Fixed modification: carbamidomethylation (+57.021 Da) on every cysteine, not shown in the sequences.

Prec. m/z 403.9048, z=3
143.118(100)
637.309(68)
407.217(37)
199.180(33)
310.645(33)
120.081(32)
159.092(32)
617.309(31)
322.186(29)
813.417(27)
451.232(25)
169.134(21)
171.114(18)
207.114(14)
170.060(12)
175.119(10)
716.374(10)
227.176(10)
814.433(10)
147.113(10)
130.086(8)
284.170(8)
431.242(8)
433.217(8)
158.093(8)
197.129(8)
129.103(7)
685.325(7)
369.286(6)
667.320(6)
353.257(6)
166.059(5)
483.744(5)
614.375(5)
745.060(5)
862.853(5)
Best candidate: LLGIPVGEFHK
Probability: 99%
Modifications: none | Calculated mass: 1208.6917 Da | Matched intensity: 34% | Neutral mass: 1208.693 Da | Cleavage: one end was not made by the enzyme | Stretches of unproven order: G3-I4, G7-E8
Assignments:
143.118(100) "none"
637.309(68) "none"
407.217(37) "y7^2+"
199.180(33) "a2"
310.645(33) "none"
120.081(32) "Imm-F"
159.092(32) "none"
617.309(31) "y5"
322.186(29) "none"
813.417(27) "y7"
451.232(25) "none"
169.134(21) "none"
171.114(18) "none"
207.114(14) "none"
170.060(12) "none"
175.119(10) "none"
716.374(10) "y6"
227.176(10) "b2"
814.433(10) "none"
147.113(10) "y1"
130.086(8) "y1-17"
284.170(8) "y2"
431.242(8) "y3"
433.217(8) "none"
158.093(8) "none"
197.129(8) "none"
129.103(7) "y1-18"
685.325(7) "none"
369.286(6) "none"
667.320(6) "int PVGEFH"
353.257(6) "none"
166.059(5) "none"
483.744(5) "none"
614.375(5) "none"
745.060(5) "none"
862.853(5) "none"

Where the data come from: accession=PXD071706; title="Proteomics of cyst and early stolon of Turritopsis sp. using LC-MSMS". Experimental condition: organism: Turritopsis sp; material: cyst; treatment: mechanical injury. The proteins were cleaved with trypsin. Instrument and fragmentation method: LTQ Orbitrap, HCD.